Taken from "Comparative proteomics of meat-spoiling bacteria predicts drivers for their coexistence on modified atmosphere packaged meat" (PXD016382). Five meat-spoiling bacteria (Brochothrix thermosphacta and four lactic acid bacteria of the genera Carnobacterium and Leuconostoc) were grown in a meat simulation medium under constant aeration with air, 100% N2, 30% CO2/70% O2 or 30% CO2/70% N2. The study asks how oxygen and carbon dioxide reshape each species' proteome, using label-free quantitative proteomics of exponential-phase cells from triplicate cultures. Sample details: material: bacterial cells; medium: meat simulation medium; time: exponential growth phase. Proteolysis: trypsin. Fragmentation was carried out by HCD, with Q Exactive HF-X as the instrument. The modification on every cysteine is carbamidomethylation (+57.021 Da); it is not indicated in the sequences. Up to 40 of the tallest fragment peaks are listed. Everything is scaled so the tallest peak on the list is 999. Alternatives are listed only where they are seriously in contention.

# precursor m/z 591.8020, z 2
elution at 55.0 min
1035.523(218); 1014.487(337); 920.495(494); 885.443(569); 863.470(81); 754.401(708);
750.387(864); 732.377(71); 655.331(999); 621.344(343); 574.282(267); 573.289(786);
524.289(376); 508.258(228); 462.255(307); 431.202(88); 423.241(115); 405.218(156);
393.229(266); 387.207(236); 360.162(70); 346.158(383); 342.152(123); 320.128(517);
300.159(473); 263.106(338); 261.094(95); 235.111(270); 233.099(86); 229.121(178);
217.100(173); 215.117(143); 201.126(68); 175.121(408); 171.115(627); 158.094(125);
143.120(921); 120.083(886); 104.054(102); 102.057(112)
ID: FDGIEIDFAR 99%
Mass error: +15.0 ppm
Share of listed intensity explained: 42%
Cleavages seen: 8 of 9
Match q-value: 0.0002
Protein's organism: Carnobacterium maltaromaticum
Observed mass: 1181.589 Da
Explained peaks:
- Imm-E, 102.057
- Imm-F, 120.083
- y1-NH3, 158.094
- y1, 175.121
- a2, 235.111
- b2, 263.106
- int(GIE), 300.159
- b3, 320.128
- y3, 393.229
- y4, 508.258
- y5, 621.344
- y6-H2O, 732.377
- y6, 750.387
- y7, 863.470
- y8, 920.495
- y9, 1035.523